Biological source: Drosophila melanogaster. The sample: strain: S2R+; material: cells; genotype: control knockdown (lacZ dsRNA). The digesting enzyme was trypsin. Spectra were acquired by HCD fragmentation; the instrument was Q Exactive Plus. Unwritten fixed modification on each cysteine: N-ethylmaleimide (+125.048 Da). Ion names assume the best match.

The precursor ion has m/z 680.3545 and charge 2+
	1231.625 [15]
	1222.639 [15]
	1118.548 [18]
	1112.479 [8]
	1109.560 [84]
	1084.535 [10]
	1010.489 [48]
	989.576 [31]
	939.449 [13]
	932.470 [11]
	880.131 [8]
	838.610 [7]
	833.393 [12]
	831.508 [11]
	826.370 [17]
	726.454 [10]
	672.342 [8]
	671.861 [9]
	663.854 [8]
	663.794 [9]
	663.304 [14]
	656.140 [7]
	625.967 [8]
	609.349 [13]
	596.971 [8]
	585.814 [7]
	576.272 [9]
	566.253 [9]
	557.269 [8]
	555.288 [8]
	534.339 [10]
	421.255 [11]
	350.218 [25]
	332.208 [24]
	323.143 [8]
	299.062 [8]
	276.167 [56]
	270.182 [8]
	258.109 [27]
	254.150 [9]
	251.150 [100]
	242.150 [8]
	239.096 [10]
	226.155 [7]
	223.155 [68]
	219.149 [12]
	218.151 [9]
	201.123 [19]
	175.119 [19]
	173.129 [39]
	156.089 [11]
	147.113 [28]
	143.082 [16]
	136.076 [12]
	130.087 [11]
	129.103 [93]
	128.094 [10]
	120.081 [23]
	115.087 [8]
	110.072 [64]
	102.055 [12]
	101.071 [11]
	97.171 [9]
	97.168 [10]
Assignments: 175.119 (y1); 276.167 (y2); 663.304 (y6); 826.370 (y7); 939.449 (y8); 1010.489 (y9); 1109.560 (y10); 555.288 (y10++); 1222.639 (y11); 251.150 (b2); 350.218 (b3); 421.255 (b4); 534.339 (b5); 1084.535 (b10); 332.208 (b3-H2O); 223.155 (a2); 101.071 (imm(Q)); 110.072 (imm(H)); 136.076 (imm(Y))
Matches: {"HLVALYQGSDTR": 0.99}
Elemental formula: C59H94N18O19 | Precursor mass error: +0.1 ppm | Intensity explained: 49% | Bond coverage: 8 of 11 | Protein match: alpha-glucosidase (CD98hc, A0A0B4KGE4) | Residues: 235-246 | Residues the ladder does not order: Q7-D10